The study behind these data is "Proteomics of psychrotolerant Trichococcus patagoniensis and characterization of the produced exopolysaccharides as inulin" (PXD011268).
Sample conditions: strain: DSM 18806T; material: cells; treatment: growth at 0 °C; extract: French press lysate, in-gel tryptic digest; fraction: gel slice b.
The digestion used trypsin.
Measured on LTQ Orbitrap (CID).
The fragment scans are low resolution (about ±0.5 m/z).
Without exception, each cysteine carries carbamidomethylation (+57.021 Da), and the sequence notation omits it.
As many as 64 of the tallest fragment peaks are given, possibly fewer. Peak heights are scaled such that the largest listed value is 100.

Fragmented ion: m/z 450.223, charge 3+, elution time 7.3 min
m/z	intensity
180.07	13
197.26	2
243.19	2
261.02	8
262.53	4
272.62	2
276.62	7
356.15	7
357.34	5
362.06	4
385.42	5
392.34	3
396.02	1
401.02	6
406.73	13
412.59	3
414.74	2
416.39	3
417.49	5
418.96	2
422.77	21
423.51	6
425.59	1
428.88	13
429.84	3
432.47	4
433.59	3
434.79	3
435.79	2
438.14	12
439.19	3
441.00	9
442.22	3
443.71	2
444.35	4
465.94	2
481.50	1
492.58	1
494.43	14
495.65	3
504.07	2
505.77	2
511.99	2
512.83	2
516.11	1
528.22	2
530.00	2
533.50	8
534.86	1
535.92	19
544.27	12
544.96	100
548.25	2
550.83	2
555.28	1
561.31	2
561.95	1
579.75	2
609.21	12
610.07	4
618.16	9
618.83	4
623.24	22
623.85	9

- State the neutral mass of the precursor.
  1347.647 Da = 3 × (m/z − 1.00728).

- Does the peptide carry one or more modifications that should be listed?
  Yes, list oxidation on M2.

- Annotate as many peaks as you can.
  544.27 y5+; 465.94 y8++; 494.43 y9++; 544.96 y10++; 618.16 y11++; 261.02 b2+; 362.06 b3+; 548.25 b5+; 535.92 y10-H2O++

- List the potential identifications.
  LM[Oxidation]TGEEKPQSGR (very strong)